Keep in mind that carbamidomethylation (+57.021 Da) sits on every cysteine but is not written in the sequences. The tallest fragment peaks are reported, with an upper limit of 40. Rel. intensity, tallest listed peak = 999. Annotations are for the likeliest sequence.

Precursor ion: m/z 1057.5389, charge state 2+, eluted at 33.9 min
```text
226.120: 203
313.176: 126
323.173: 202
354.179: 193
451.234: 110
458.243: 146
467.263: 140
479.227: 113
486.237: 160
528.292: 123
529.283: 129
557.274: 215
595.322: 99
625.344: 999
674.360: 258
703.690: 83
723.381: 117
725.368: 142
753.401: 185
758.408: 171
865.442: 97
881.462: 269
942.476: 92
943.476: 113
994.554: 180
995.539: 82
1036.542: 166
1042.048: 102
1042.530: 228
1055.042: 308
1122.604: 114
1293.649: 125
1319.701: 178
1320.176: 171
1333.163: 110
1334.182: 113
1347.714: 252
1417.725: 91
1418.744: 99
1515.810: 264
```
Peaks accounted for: y4 (528.29), y5 +P (625.34), y6 +Q (753.40), y7 +Q (881.46), y8 +L (994.55), y9 +Q (1122.60), y11 +PQ (1347.71), y11^2 (674.36), y12 +A (1418.74), y13 +P (1515.81), y13^2 (758.41), internal PQ (226.12), internal QPP (323.17), internal PQQ (354.18), internal QQPP (451.23), internal PQQL (467.26), internal PQYAP (557.27), internal PQQLQ (595.32), internal PQQLQQ (723.38)
Sequence: (ac)-PPQYAPAPQQLQQPPQQR, probability 90%
Modifications: acetylation on the N-terminus; Calculated mass: 2113.0705 Da; Error: -3.4 ppm; Protein: GRB2-related adapter protein 2 (GRAP2, O75791); Location: 204-221; Neutral mass: 2113.063 Da; Residues the ladder does not order: P1-A5, P8-Q9, P15-R18

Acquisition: organism=Homo sapiens. Method used for fragmentation: HCD.